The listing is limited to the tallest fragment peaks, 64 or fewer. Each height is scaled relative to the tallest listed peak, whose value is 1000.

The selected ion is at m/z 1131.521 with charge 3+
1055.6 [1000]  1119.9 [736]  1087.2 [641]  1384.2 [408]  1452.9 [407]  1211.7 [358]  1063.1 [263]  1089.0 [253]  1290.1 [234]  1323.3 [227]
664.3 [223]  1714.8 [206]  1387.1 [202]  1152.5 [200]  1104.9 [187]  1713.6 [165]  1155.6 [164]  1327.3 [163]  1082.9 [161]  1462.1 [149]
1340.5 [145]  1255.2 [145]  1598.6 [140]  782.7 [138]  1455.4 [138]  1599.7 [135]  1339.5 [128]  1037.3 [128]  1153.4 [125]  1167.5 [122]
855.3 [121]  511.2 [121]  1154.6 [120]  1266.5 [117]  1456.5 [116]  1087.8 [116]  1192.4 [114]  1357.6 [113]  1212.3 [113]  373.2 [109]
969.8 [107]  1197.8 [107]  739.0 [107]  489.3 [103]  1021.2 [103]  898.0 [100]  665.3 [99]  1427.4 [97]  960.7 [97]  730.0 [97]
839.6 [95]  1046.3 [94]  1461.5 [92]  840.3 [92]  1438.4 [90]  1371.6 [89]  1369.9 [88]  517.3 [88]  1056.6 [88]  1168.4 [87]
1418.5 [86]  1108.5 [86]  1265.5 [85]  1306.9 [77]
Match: [TMT6plex]-SSLFPFEDAFLDDSHGDQALSSGLSS[Phospho]PTR (confidence 0.75); or [TMT6plex]-SSLFPFEDAFLDDSHGDQALSSGLS[Phospho]SPTR (confidence 0.10); or [TMT6plex]-SSLFPFEDAFLDDSHGDQALSS[Phospho]GLSSPTR (confidence 0.10)
Measured neutral mass: 3391.541 Da
Ions assigned (first sequence): [(1055.6, "b17(2+)"), (1119.9, "b18(2+)"), (1211.7, "b20(2+)"), (664.3, "b4"), (1152.5, "b8"), (1713.6, "b13"), (1327.3, "b23(2+)"), (1255.2, "b21(2+)"), (1598.6, "b12"), (1455.4, "y14"), (1599.7, "b12 iso1"), (1037.3, "b7"), (1153.4, "b8 iso1"), (1266.5, "y12-NH3"), (1456.5, "y14 iso1"), (1357.6, "y14-H3PO4"), (373.2, "y3"), (969.8, "b15(2+)"), (489.3, "a3"), (898.0, "y17(2+)"), (665.3, "b4 iso1"), (1427.4, "b25(2+)"), (1046.3, "b17-H2O(2+)"), (1461.5, "b26-H3PO4(2+)"), (840.3, "y16(2+)"), (1438.4, "y26(2+) or y14-NH3"), (517.3, "b3"), (1265.5, "y12-H2O")]

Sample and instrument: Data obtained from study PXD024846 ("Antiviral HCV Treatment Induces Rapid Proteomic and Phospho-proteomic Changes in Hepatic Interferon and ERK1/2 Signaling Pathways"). Sample source (organism): Homo sapiens. Experimental condition: material: liver biopsy; clinical group: chronic hepatitis C virus infection; treatment: before and after direct-acting antiviral therapy mixed in TMT plex. Mass spectrometer: Orbitrap Fusion. Low-resolution MS/MS; allow 0.5 m/z on fragment masses.